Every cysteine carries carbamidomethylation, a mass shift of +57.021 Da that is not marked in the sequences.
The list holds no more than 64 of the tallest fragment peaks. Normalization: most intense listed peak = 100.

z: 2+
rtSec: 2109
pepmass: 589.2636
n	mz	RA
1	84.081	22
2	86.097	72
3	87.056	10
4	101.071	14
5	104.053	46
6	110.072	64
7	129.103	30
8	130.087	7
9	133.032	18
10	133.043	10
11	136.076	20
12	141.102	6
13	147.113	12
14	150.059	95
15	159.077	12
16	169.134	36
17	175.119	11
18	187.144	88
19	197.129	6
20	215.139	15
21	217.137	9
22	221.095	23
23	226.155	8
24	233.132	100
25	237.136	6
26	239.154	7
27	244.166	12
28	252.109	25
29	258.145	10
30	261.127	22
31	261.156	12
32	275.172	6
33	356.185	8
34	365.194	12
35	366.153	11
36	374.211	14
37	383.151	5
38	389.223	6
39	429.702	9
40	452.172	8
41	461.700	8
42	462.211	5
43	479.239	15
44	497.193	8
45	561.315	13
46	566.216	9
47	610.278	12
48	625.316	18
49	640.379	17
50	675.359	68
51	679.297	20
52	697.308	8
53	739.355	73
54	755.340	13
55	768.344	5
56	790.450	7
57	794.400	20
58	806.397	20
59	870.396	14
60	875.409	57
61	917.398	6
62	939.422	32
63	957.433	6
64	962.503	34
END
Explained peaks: y1 +M (150.059); y2 +A (221.095); y8 (917.398); b2 +M(+15.99)I (261.127); b3 +I (374.211); b5 +NH (625.316); b6 +N (739.355); b7 +M (870.396); b8 +S (957.433); b2-CH4SO (197.129); b5-CH4SO (561.315); b6-CH4SO (675.359); b7-CH4SO (806.397); b8-H2O (939.422); a2 (233.132); SA internal (159.077); NH internal (252.109); INH internal (365.194); NHN internal (366.153); HNM internal (383.151); INHN internal (479.239); NHNM internal (497.193); imm. L/I (86.097); imm. N (87.056); imm. M (104.053); imm. H (110.072)
Top hit: M(+15.99)IINHNMSAM
Confidence: 99%
Not ruled out: -
PTMs: oxidation on M1
Precursor error: +3.1 ppm
Bonds covered: 7 of 9
Termini: one end was not made by the enzyme

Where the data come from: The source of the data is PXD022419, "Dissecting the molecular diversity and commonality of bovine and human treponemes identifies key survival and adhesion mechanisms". Experimental condition: organism: Treponema phagedenis; material: cell pellet. Proteins were digested with trypsin. Instrument used: Q Exactive.